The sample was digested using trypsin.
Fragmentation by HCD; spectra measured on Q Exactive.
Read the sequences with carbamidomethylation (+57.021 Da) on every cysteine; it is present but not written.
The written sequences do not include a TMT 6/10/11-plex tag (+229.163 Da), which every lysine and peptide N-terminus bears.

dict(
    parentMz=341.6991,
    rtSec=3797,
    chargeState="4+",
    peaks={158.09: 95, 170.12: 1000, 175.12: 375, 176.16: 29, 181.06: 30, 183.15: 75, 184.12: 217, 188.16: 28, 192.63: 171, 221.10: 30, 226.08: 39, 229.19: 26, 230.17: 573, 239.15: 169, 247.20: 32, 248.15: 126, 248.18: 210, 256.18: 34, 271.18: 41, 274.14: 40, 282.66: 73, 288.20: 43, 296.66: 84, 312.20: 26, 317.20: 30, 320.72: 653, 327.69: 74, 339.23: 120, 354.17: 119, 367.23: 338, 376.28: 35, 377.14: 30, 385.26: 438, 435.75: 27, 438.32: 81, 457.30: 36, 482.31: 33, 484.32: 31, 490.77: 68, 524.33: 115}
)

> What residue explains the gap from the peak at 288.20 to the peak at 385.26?
Delta = 97.06; match: proline (P) (residue mass 97.05).

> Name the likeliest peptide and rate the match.
HQNDVRPIR - 99%

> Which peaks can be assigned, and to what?
  158.09 y1-NH3
  175.12 y1
  184.12 b1++
  230.17 tag ion
  248.15 b2++
  256.18 int VR
  271.18 y4++
  288.20 y2
  296.66 b3-NH3++
  312.20 y5-NH3++
  320.72 y5++
  339.23 a1
  354.17 b4-NH3++
  367.23 b1
  385.26 y3
  490.77 y8-NH3++
  524.33 y4-NH3

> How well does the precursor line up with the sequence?
Error -0.8 ppm vs. calculated m/z 341.6994.

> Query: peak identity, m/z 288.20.
The ion y2 accounts for m/z 288.20: the last 2 residues (IR), charge 1+.